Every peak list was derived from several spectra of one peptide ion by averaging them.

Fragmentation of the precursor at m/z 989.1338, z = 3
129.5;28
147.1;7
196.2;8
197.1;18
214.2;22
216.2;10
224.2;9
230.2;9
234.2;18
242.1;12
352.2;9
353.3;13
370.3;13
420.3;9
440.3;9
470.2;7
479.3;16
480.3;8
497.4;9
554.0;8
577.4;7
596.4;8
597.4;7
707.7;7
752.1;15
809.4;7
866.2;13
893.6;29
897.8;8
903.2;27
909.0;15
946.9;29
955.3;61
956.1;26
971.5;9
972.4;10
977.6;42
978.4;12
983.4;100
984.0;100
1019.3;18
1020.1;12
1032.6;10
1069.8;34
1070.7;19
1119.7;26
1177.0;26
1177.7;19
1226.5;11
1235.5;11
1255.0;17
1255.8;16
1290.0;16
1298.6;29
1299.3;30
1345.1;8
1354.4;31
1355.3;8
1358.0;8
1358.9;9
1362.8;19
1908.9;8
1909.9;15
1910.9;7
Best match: QLQSGVDVTKPSESTTAEN[Deamidated]ERGTEGESK
Reliability: 99%
Molecular formula: C119H197N35O53; Intensity explained: 46%
Annotated peaks:
129.5;28 (unassigned)
147.1;7 (y1)
196.2;8 (unassigned)
197.1;18 (unassigned)
214.2;22 (a2)
216.2;10 (y2-H2O)
224.2;9 (b2-H2O)
230.2;9 (unassigned)
234.2;18 (y2)
242.1;12 (b2)
352.2;9 (b3-H2O)
353.3;13 (b3-NH3)
370.3;13 (b3)
420.3;9 (y4)
440.3;9 (b4-NH3)
470.2;7 (unassigned)
479.3;16 (unassigned)
480.3;8 (unassigned)
497.4;9 (unassigned)
554.0;8 (unassigned)
577.4;7 (b11 2+)
596.4;8 (b6-NH3)
597.4;7 (unassigned)
707.7;7 (y20-H2O 3+)
752.1;15 (unassigned)
809.4;7 (b8-H2O)
866.2;13 (unassigned)
893.6;29 (unassigned)
897.8;8 (unassigned)
903.2;27 (unassigned)
909.0;15 (y26 3+)
946.9;29 (unassigned)
955.3;61 (y18 2+)
956.1;26 (unassigned)
971.5;9 (unassigned)
972.4;10 (unassigned)
977.6;42 (unassigned)
978.4;12 (unassigned)
983.4;100 (parent-H2O 3+)
984.0;100 (unassigned)
1019.3;18 (y19 2+)
1020.1;12 (unassigned)
1032.6;10 (unassigned)
1069.8;34 (y20 2+)
1070.7;19 (unassigned)
1119.7;26 (y21 2+)
1177.0;26 (y22 2+)
1177.7;19 (unassigned)
1226.5;11 (y23 2+)
1235.5;11 (unassigned)
1255.0;17 (y24 2+)
1255.8;16 (unassigned)
1290.0;16 (unassigned)
1298.6;29 (y25 2+)
1299.3;30 (unassigned)
1345.1;8 (unassigned)
1354.4;31 (unassigned)
1355.3;8 (unassigned)
1358.0;8 (unassigned)
1358.9;9 (unassigned)
1362.8;19 (y26 2+)
1908.9;8 (unassigned)
1909.9;15 (y18)
1910.9;7 (y18 M+1)

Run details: Species: Zea mays. Fragmentation mode: HCD. Fragment tolerance: 0.5 m/z.